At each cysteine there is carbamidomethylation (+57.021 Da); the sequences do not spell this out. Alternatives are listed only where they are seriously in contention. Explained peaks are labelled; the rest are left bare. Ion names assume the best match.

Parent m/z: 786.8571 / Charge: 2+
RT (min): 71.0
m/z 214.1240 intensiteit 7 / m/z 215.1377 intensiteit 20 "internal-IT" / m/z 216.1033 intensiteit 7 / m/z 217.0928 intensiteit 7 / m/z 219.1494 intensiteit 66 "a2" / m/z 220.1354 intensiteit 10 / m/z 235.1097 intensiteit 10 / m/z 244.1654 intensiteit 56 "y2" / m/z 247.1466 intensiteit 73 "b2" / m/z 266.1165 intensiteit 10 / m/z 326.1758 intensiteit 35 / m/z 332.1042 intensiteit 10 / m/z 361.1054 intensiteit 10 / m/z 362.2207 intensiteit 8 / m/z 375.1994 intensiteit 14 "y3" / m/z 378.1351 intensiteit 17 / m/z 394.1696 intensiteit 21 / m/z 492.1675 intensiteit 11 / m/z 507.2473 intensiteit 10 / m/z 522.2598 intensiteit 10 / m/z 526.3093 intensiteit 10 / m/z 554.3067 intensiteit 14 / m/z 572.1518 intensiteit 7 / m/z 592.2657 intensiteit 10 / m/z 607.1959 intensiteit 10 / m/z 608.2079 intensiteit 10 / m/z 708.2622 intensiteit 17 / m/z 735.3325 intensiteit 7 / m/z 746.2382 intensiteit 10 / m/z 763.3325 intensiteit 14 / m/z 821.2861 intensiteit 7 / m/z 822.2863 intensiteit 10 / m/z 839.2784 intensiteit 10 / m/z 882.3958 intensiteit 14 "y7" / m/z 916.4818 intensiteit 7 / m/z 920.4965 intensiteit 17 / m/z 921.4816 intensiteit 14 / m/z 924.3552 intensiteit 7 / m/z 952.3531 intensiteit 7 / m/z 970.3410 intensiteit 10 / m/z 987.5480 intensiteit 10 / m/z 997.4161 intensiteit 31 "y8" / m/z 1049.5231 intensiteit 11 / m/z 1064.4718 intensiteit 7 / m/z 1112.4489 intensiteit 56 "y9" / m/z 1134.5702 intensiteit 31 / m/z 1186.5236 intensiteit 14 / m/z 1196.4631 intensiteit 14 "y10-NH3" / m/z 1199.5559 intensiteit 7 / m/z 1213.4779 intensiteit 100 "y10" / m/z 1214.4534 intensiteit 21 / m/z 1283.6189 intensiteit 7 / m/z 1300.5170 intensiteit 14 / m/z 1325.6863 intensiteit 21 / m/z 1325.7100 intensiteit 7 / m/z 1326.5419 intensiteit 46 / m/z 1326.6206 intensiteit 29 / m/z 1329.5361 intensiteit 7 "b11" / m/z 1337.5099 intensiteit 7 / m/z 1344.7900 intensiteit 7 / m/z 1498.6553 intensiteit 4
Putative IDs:
- VFITDDFNDMMPK | 99%
Modifications: none | Formula: C70H105N15O22S2 | Calculated monoisotopic mass: 1571.7000 Da | Error: -0.2 ppm | Cleavages seen: 7 of 12 | Residues the ladder does not order: V1-F2, F7-M10, P12-K13

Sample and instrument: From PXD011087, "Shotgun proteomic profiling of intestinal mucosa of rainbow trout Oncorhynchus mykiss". The sample comes from Oncorhynchus mykiss. Conditions of this sample: material: posterior intestinal mucosa; treatment: Yersinia ruckeri biotype 1 (CSF007-82) bath exposure; time: 3 days post exposure; extract: FASP tryptic digest. Peptides were produced with trypsin as the protease. Acquisition instrument: TripleTOF 5600.